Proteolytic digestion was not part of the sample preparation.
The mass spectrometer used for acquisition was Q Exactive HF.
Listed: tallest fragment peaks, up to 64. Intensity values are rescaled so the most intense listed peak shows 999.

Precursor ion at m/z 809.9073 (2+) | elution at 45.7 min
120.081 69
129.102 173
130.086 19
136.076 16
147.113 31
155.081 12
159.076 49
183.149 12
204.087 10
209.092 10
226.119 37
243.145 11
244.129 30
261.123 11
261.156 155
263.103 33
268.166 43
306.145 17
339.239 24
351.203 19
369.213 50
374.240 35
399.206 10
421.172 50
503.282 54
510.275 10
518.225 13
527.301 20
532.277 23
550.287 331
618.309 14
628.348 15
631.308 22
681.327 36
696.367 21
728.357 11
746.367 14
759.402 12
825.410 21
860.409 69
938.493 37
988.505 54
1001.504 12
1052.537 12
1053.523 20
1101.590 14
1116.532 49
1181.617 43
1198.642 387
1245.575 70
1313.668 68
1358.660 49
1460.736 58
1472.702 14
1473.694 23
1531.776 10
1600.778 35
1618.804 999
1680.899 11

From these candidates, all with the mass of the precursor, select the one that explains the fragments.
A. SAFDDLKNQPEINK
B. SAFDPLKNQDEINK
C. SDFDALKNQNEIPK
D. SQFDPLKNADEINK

SAFDPLKNQDEINK (B).

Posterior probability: 0.99
Explained peaks: 1618.804 [precursor]; 1198.642 [y10]; 129.102 [y1-H2O]; 261.156 [y2]; 1245.575 [b11]; 120.081 [imm F]; 860.409 [y7]; 1313.668 [y11]; 1460.736 [y12]; 988.505 [y8]; 503.282 [y4]; 421.172 [b4]; 1358.660 [b12]; 1116.532 [b10]; 159.076 [b2]; 1181.617 [y10-NH3]; 374.240 [y3]; 263.103 [int. FD]; 147.113 [y1]; 244.129 [y2-NH3]; 339.239 [int. PLK]; 1473.694 [b13 M+1]; 631.308 [b6]; 696.367 [int. PLKNQD]; 130.086 [y1-NH3]; 306.145 [b3]; 1101.590 [y9]; 618.309 [y5]; 746.367 [y6]; 1472.702 [b13]; 518.225 [b5]; 759.402 [b7]; 1001.504 [b9]; 243.145 [y2-H2O]; 728.357 [y6-H2O]; 1531.776 [y13]